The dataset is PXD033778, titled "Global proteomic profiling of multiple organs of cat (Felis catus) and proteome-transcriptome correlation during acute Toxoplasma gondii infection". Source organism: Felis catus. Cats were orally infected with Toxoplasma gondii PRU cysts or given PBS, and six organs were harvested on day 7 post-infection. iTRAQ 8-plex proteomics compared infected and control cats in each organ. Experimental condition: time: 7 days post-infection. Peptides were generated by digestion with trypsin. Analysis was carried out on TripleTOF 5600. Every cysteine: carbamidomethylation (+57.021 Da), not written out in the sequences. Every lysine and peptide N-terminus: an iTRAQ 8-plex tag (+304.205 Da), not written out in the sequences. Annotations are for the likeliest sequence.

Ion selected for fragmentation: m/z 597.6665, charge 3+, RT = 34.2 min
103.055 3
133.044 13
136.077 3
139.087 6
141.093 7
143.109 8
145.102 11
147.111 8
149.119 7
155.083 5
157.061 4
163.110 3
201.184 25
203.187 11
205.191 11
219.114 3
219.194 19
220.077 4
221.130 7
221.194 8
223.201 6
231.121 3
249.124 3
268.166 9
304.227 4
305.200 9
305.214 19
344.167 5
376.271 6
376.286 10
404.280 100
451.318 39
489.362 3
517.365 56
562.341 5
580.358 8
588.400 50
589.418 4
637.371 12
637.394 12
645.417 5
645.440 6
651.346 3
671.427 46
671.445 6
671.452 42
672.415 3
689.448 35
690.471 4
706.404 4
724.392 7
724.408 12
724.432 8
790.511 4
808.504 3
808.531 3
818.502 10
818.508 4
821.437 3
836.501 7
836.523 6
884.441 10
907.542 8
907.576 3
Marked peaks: y1 at 451.32, y2 at 580.36, y3 at 637.37, y4 at 724.41, y5 at 884.44, b1 at 404.28, b2 at 517.37, b3 at 588.40, b4 at 689.45, b5 at 836.52, b6 at 907.54, y2-H2O at 562.34, y4-H2O at 706.40, b4-H2O at 671.45, b5-H2O at 818.51, a1 at 376.29, a2 at 489.36, int FA at 219.11, int TF-CO at 221.13, int TF at 249.12, C(cam) immonium at 133.04, cleaved tag at 305.21
Proposed sequence: VIATFACSGEK, almost certain, 99%
Modifications: only the fixed ones; Theoretical neutral mass: 1789.9858 Da; Error: -4.5 ppm; Bonds covered: 10 of 10; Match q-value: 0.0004; Protein match: Aldehyde dehydrogenase domain-containing protein (ALDH9A1, A0ABI7W1L9); Location: 63-73; Species: Felis catus; Order not fixed by the main ion series: none